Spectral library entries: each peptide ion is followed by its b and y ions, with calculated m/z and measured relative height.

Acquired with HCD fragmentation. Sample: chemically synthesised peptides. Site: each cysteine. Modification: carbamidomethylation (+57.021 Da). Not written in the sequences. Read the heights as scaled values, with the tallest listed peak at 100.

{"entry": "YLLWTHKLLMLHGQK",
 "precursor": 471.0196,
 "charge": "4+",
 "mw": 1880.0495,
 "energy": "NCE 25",
 "mz_array": [147.113, 235.130, 277.155, 332.193, 390.234, 390.239, 402.238, 413.734, 435.920, 469.252, 471.609, 497.947, 517.295, 534.323, 535.641, 536.302, 573.336, 576.318, 582.336, 584.847, 602.853, 653.377, 677.366, 713.376, 746.416, 802.958, 826.460],
 "intensity_array": [5, 1, 15, 3, 2, 2, 1, 1, 3, 4, 33, 15, 1, 2, 100, 36, 23, 2, 3, 1, 5, 21, 3, 3, 11, 1, 2],
 "assignment": ["y1", "y4++", "b2", "y3", "b9+++", "b3", "y10+++", "y7++", "y11+++", "y4", "b11+++", "y12+++", "b12+++", "y9++", "y13+++", "b13+++", "y14+++", "b4", "y5", "b9++", "y10++", "y11++", "b5", "y6", "y12++", "y13++", "y7"]}

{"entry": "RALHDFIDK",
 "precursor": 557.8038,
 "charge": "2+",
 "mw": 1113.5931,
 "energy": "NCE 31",
 "mz_array": [147.113, 239.648, 262.140, 297.161, 341.230, 370.696, 375.224, 427.238, 478.288, 484.751, 522.292, 593.315, 637.319, 740.384, 774.378, 853.468, 958.499, 968.495],
 "intensity_array": [54, 4, 100, 54, 4, 79, 18, 14, 18, 69, 37, 91, 10, 60, 4, 60, 4, 65],
 "assignment": ["y1", "b4++", "y2", "b5++", "b3", "b6++", "y3", "b7++", "b4", "b8++", "y4", "b5", "y5", "b6", "y6", "b7", "y8", "b8"]}

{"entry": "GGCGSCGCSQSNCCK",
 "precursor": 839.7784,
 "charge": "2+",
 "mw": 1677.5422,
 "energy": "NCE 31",
 "mz_array": [275.081, 307.143, 467.174, 581.217, 668.249, 883.340, 1043.370, 1100.392, 1260.422, 1347.454, 1404.476],
 "intensity_array": [31, 47, 41, 45, 77, 38, 37, 100, 56, 37, 41],
 "assignment": ["b3", "y2", "y3", "y4", "y5", "y7", "y8", "y9", "y10", "y11", "y12"]}

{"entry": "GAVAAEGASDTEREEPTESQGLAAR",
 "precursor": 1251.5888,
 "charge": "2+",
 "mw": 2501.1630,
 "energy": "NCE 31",
 "mz_array": [175.119, 228.134, 246.156, 299.171, 317.193, 370.208, 430.277, 487.299, 499.251, 615.357, 702.389, 714.342, 722.363, 786.884, 829.369, 831.432, 837.408, 894.922, 938.438, 1002.467, 1029.532, 1036.954, 1059.459, 1066.988, 1102.507, 1138.025, 1158.575, 1187.559, 1215.560, 1287.618, 1344.603, 1443.719, 1473.645, 1673.809, 1800.788],
 "intensity_array": [26, 8, 4, 8, 4, 5, 3, 7, 2, 3, 30, 2, 16, 4, 5, 2, 100, 2, 2, 41, 41, 6, 2, 2, 3, 2, 13, 5, 6, 8, 7, 4, 23, 4, 6],
 "assignment": ["y1", "b3", "y2", "b4", "y3", "b5", "y4", "y5", "b6", "y6", "y7", "b9", "y13++", "y14++", "b10", "y8", "y15++", "y16++", "y17++", "y19++", "y10", "b21++", "b12", "y20++", "y21++", "y22++", "y11", "y23++", "b13", "y12", "b14", "y13", "b15", "y15", "b18"]}

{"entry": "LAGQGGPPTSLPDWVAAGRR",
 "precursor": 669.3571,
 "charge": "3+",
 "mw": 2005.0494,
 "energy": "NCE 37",
 "mz_array": [175.119, 185.128, 242.150, 265.662, 315.196, 370.208, 388.242, 408.235, 427.230, 459.279, 465.749, 484.251, 514.275, 530.316, 570.817, 614.333, 629.384, 664.857, 713.383, 761.910, 790.421, 815.464, 818.931, 882.961, 911.471, 930.490, 946.990, 1027.543, 1227.659, 1328.707, 1425.760],
 "intensity_array": [26, 37, 9, 2, 2, 4, 2, 25, 3, 3, 2, 2, 22, 9, 7, 15, 3, 19, 72, 67, 38, 43, 100, 3, 29, 1, 10, 16, 2, 2, 2],
 "assignment": ["y1", "b2", "b3", "y5++", "y6++", "b4", "y3", "y7++", "b5", "y4", "y8++", "b6", "y9++", "y5", "y10++", "y11++", "y6", "y12++", "y13++", "y14++", "y15++", "y7", "y16++", "y17++", "y18++", "y8", "y19++", "y9", "y11", "y12", "y13"]}